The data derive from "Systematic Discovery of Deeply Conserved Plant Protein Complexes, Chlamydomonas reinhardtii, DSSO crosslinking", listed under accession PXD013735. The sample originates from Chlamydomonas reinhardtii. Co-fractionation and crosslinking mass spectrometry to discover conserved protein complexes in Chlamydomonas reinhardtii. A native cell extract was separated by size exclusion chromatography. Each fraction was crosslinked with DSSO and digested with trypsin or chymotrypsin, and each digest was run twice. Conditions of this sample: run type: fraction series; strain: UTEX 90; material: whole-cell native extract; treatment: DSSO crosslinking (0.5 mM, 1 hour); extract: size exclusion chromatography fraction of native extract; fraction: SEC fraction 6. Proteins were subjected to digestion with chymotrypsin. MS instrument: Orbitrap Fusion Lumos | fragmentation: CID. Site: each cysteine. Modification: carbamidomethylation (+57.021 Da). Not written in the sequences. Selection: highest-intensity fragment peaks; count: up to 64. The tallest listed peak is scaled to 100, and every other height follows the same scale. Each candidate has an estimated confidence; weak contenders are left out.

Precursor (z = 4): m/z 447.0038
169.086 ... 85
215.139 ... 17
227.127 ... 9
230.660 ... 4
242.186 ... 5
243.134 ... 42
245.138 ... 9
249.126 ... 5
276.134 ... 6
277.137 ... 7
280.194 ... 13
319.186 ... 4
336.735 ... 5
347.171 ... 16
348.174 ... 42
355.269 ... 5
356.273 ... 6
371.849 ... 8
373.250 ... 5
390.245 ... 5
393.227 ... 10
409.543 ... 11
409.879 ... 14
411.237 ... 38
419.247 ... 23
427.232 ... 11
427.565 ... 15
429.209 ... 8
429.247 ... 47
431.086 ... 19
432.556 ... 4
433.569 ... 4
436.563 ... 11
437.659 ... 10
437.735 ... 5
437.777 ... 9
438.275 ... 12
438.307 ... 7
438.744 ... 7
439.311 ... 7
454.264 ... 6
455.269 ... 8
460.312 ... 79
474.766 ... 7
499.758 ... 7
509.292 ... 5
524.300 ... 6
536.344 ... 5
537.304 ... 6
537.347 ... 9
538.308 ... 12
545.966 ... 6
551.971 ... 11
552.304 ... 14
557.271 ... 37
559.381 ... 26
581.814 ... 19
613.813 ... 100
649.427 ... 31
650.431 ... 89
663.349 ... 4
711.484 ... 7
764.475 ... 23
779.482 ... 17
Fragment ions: {"460.312": "y4", "230.660": "y4^2+", "559.381": "y5 +V", "280.194": "y5^2+", "336.735": "y6^2+ +L", "499.758": "b9^2+", "557.271": "b10^2+ +D", "371.849": "b10^3+", "613.813": "b11^2+ +L", "409.543": "b11^3+", "663.349": "b12^2+ +V", "551.971": "b15^3+ +SKL", "355.269": "y3-H2O", "455.269": "b4-CH4SO", "409.879": "b11^3+ iso1", "552.304": "b15^3+ iso1"}
Assignment: SKRM(ox)PPDAVDLVSKLL - high
Monoisotopic mass: 1783.9866 Da
Error: -0.3 ppm
Share of listed intensity explained: 31%
Cleavages seen: 5 of 15
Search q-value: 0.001
Neutral mass: 1783.986 Da